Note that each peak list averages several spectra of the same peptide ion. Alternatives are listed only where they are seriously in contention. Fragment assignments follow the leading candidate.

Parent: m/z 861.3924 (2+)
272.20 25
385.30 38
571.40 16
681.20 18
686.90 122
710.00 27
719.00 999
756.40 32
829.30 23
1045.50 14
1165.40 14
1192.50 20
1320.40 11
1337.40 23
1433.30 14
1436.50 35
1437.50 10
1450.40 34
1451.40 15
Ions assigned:
* 272.20 = y2
* 385.30 = y3
* 571.40 = y4
* 710.00 = y12-18^2
* 719.00 = y12^2
* 756.40 = y6
* 1045.50 = y9
* 1192.50 = y10
* 1320.40 = b11-17
* 1337.40 = b11
* 1436.50 = y12
* 1437.50 = y12 iso1
* 1450.40 = b12
* 1451.40 = b12 iso1
Peptide call: WVPM[Oxidation]M[Oxidation]SSDNAWLPR (99%)
Share of listed intensity explained: 87% | Source protein: Elongation factor 3 (tef3, O94489)

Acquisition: The sample analysed here came from Schizosaccharomyces pombe. Acquired with CID fragmentation. MS2 resolution: low (0.5 m/z tolerance).